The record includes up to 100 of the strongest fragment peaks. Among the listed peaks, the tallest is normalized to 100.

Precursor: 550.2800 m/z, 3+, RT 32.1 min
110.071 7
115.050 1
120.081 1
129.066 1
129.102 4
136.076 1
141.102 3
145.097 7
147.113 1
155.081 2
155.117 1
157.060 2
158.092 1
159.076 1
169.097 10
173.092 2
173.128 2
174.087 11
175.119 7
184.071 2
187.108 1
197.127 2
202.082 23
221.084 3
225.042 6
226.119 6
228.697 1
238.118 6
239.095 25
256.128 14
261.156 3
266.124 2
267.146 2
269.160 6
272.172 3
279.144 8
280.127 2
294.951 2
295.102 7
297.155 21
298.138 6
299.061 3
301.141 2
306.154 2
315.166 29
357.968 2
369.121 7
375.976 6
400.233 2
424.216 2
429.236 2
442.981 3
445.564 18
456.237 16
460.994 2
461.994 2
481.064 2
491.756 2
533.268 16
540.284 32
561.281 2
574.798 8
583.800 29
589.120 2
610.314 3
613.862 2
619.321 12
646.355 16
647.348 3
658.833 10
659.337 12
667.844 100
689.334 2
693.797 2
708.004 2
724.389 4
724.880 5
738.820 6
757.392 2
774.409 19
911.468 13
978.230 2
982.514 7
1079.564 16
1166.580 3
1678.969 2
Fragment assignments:
m/z 175.119: y1 +R
m/z 272.172: y2 +P
m/z 533.268: y5 +SSS
m/z 646.355: y6 +L
m/z 774.409: y7 +Q
m/z 911.468: y8 +H
m/z 456.237: y8++
m/z 982.514: y9 +A
m/z 491.756: y9++
m/z 1079.564: y10 +P
m/z 540.284: y10++
m/z 1166.580: y11 +S
m/z 583.800: y11++
m/z 619.321: y12++ +A
m/z 667.844: y13++ +P
m/z 445.564: y13+++
m/z 724.389: y14++ +L
m/z 202.082: b2 +NS
m/z 315.166: b3 +L
m/z 689.334: b14++
m/z 158.092: y1-NH3
m/z 757.392: y7-NH3
m/z 574.798: y11-H2O++
m/z 610.314: y12-H2O++
m/z 658.833: y13-H2O++
m/z 659.337: y13-NH3++
m/z 184.071: b2-H2O
m/z 297.155: b3-H2O
m/z 298.138: b3-NH3
m/z 174.087: a2
m/z 141.102: PA-CO internal
m/z 159.076: AS internal
m/z 169.097: PA internal
m/z 238.118: PAS-H2O internal
m/z 256.128: PAS internal
m/z 266.124: HQ internal
m/z 306.154: PAH internal
m/z 424.216: PASPA internal
m/z 561.281: PASPAH internal
m/z 110.071: immonium H
Best candidate: NSLPASPAHQLSSSPR
Confidence in the match: 90%
PTMs: none
Calculated monoisotopic mass: 1647.8329 Da
Mass error: -8.9 ppm
Intensity explained: 76%
Cleavages seen: 12 of 15
From protein: Histone-lysine N-methyltransferase, H3 lysine-79 specific (DOT1L, Q8TEK3)
Protein's organism: Homo sapiens

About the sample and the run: Taxon: Homo sapiens. The digesting enzyme was trypsin. The data were collected using HCD fragmentation.